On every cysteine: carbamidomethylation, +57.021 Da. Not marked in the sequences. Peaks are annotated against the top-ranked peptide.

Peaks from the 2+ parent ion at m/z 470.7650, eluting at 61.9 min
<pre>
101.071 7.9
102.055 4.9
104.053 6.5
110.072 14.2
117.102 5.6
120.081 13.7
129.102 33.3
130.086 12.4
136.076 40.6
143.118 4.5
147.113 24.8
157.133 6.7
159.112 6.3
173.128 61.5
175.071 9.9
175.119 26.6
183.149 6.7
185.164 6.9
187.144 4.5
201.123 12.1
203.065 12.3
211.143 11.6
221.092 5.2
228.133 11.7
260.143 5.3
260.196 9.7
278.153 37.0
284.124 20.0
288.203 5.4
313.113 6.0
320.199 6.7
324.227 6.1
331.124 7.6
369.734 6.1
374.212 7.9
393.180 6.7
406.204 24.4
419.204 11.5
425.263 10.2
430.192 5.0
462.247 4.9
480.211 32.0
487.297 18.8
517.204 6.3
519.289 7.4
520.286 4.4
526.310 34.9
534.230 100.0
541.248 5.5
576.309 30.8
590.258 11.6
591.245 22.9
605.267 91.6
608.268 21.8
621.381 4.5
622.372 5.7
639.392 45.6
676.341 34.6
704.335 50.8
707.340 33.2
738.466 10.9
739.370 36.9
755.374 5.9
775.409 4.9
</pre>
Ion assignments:
* 175.119 = y1
* 288.203 = y2
* 425.263 = y3
* 526.310 = y4
* 639.392 = y5
* 320.199 = y5++
* 738.466 = y6
* 369.734 = y6++
* 203.065 = b2
* 621.381 = y5-H2O
* 622.372 = y5-NH3
* 284.124 = b3-H2O
* 175.071 = a2
* 462.247 = prec-NH3++
* 110.072 = imm H
First choice: DSVLTHLR (99%)
Elemental formula: C40H69N13O13
Calculated monoisotopic mass: 939.5138 Da
Bonds covered: 6 of 7
Protein match: ATP-binding cassette sub-family G member 1 (Abcg1, Q64343)
Measured neutral mass: 939.515 Da
Probably mixed in: RFDDAVVQSDMK (3+), giving y1 147.113, y2 278.153, y3 393.180, b3 419.204, y4 480.211, b4 534.230, b5 605.267, y5 608.268, b6 704.335, y6 707.340

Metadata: The sample was taken from Mus musculus. Sample details: genotype: wild type; material: lung; extract: integral membrane fraction (carbonate-extracted); time: adult. The protein sample was treated with trypsin for digestion.